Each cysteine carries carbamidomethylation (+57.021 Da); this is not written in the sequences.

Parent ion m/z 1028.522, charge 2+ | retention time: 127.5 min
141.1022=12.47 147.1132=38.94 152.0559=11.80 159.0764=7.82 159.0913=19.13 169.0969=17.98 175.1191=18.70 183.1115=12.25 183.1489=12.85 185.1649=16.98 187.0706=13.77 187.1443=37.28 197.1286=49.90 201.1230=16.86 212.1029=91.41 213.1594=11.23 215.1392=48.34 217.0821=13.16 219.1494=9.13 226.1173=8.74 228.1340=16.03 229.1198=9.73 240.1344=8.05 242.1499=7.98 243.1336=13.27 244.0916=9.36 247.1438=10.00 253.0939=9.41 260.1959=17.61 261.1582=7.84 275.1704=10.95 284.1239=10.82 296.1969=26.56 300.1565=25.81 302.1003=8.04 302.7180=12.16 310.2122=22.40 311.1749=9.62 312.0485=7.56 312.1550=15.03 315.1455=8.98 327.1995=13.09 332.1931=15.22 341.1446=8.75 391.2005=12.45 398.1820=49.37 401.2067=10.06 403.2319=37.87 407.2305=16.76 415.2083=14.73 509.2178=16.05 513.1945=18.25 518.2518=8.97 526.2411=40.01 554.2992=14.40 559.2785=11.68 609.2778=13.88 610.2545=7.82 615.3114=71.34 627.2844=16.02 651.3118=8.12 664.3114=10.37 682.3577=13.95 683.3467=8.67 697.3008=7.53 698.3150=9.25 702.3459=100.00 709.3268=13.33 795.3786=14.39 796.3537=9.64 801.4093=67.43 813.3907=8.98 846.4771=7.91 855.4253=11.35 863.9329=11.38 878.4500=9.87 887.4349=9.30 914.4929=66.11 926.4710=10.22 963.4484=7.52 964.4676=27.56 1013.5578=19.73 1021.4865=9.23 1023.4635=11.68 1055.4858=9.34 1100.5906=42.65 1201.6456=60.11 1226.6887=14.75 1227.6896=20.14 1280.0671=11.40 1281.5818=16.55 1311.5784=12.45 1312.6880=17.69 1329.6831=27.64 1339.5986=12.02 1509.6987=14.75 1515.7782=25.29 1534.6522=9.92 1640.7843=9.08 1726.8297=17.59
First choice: ESIPNWQTSVIVSPDAGGAK
Probability correct: 99%
Elemental formula: C90H142N24O31
Order not shown by the fragments: E1-S2, P4-N5, G18-A19
Peaks accounted for: y(8)+ 702.3459 | y(7)+ 615.3114 | y(9)+ 801.4093 | y(10)+ 914.4929 | y(13)+ 1201.6456 | int(PNW) 398.1820 | y(12)+ 1100.5906 | int(PNWQ) 526.2411 | y(1)+ 147.1132 | y(5)+ 403.2319 | y(14)+ 1329.6831 | y(15)+ 1515.7782 | y(11)+ 1013.5578 | imm(W) 159.0913 | y(14)-NH3+ 1312.6880 | y(2)-NH3+ 201.1230 | int(PNWQT) 627.2844 | y(4)+ 332.1931 | b(3)-H2O+ 312.1550 | b(6)-H2O+ 709.3268 | b(2)+ 217.0821 | y(17)++ 863.9329 | y(17)-NH3++ 855.4253 | y(3)+ 275.1704 | int(PDA) 284.1239 | int(DAG) 244.0916 | y(6)+ 518.2518 | int(PDAG) 341.1446

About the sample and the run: The study's record names Caenorhabditis elegans and Homo sapiens. The sample was digested using trypsin. Run on Q Exactive HF, fragmented with HCD.